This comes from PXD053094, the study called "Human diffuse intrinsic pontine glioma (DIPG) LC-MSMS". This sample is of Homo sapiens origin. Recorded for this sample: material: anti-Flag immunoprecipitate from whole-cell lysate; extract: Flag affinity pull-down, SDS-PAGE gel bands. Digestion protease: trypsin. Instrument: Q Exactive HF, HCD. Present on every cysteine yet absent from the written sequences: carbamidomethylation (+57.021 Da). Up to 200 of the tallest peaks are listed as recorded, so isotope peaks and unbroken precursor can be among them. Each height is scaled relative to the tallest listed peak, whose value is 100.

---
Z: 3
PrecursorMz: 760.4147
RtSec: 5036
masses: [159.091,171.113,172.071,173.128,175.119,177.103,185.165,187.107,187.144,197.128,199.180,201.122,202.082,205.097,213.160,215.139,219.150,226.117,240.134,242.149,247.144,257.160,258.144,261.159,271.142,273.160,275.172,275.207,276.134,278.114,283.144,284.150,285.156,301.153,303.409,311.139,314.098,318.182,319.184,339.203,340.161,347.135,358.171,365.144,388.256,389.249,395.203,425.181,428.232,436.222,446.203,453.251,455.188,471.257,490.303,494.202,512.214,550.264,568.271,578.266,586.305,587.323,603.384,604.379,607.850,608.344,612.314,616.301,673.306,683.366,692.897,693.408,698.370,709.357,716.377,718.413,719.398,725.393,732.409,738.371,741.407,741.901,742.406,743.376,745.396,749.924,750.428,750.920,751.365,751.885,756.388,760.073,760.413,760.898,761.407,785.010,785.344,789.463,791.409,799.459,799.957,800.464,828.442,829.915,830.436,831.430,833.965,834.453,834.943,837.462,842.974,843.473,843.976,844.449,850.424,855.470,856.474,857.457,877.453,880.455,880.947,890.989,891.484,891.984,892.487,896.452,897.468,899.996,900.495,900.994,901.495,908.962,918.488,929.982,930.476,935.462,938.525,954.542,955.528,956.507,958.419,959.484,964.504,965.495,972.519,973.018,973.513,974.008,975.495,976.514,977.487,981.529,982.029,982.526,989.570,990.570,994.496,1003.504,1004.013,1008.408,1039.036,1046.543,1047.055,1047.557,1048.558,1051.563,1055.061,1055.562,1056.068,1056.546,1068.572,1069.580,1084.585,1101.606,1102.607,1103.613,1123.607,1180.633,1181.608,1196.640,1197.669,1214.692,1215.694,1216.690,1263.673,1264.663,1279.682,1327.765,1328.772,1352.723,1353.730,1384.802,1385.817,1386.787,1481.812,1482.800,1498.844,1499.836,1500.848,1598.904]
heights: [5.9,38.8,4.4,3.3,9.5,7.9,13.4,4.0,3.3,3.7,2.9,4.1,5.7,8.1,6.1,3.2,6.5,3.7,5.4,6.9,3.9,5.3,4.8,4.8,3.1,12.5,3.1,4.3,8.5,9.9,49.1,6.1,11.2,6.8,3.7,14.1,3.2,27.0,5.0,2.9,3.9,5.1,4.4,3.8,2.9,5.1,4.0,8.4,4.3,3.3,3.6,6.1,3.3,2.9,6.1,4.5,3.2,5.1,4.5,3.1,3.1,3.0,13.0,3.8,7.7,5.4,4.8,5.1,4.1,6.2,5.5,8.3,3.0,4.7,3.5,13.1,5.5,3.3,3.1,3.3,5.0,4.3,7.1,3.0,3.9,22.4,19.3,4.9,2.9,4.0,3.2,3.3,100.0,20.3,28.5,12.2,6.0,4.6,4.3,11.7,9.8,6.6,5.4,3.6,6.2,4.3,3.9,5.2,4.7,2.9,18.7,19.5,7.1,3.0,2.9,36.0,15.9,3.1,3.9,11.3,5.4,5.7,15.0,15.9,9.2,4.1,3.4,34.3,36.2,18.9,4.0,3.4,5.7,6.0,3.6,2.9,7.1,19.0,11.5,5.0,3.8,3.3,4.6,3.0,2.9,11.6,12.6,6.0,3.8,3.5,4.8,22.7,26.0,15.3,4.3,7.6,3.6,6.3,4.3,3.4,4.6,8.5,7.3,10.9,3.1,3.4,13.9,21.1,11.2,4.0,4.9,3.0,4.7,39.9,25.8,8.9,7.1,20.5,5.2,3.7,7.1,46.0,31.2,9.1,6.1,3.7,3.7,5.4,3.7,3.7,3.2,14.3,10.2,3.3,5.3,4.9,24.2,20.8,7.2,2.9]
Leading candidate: AVFYNSVNGIIFVHDLTNKK
Assignment confidence: 0.99
Modifications: none
Elemental formula: C106H163N27O29
Theoretical neutral mass: 2278.2110 Da
Precursor error: +4.9 ppm
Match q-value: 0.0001
Protein match: Rab-like protein 3 (RABL3, Q5HYI8)
Species: Homo sapiens
Precursor neutral mass: 2278.222 Da
Residues whose order the peaks leave open: A1-V2
Marked peaks: 275.207 -> y2, 389.249 -> y3, 490.303 -> y4, 603.384 -> y5, 718.413 -> y6, 855.470 -> y7, 954.542 -> y8, 1101.606 -> y9, 1214.692 -> y10, 607.850 -> y10^2+, 1327.765 -> y11, 1384.802 -> y12, 692.897 -> y12^2+, 1498.844 -> y13, 749.924 -> y13^2+, 799.459 -> y14^2+, 842.974 -> y15^2+, 899.996 -> y16^2+, 981.529 -> y17^2+, 1055.061 -> y18^2+, 171.113 -> b2, 318.182 -> b3, 837.462 -> y7-H2O, 1084.585 -> y9-NH3, 1197.669 -> y10-NH3, 1481.812 -> y13-NH3, 741.407 -> y13-NH3^2+, 833.965 -> y15-H2O^2+, 834.453 -> y15-NH3^2+, 890.989 -> y16-H2O^2+, 891.484 -> y16-NH3^2+, 972.519 -> y17-H2O^2+, 973.018 -> y17-NH3^2+, 1046.543 -> y18-NH3^2+, 578.266 -> b5-NH3, 829.915 -> b15-H2O^2+, 994.496 -> b18-NH3^2+, 760.413 -> precursor^3+, 172.071 -> internal-NG, 187.107 -> internal-SV, 187.144 -> internal-LT-CO, 197.128 -> internal-LT-H2O, 202.082 -> internal-NS, 215.139 -> internal-LT, 219.150 -> internal-VF-CO, 247.144 -> internal-VF, 261.159 -> internal-IF, 271.142 -> internal-VNG, 278.114 -> internal-YN, 283.144 -> internal-FY-CO, 285.156 -> internal-NGI, 301.153 -> internal-NSV, 311.139 -> internal-FY, 347.135 -> internal-YNS-H2O, 358.171 -> internal-SVNG, 365.144 -> internal-YNS, 425.181 -> internal-FYN, 512.214 -> internal-FYNS, 284.150 -> internal-FY-CO isotope, 319.184 -> b3 isotope, 750.428 -> y13^2+ isotope, 799.957 -> y14^2+ isotope, 800.464 -> y14^2+ 2nd isotope, 843.473 -> y15^2+ isotope, 843.976 -> y15^2+ 2nd isotope, 856.474 -> y7 isotope, 891.984 -> y16-NH3^2+ isotope, 892.487 -> y16-NH3^2+ 2nd isotope, 900.495 -> y16^2+ isotope, 900.994 -> y16^2+ 2nd isotope, 901.495 -> y16^2+ 3rd isotope, 973.513 -> y17-NH3^2+ isotope, 974.008 -> y17-NH3^2+ 2nd isotope, 982.029 -> y17^2+ isotope, 982.526 -> y17^2+ 2nd isotope, 1055.562 -> y18^2+ isotope, 1056.068 -> y18^2+ 2nd isotope, 1102.607 -> y9 isotope, 1103.613 -> y9 2nd isotope, 1215.694 -> y10 isotope, 1216.690 -> y10 2nd isotope, 1328.772 -> y11 isotope, 1385.817 -> y12 isotope, 1499.836 -> y13 isotope, 1500.848 -> y13 2nd isotope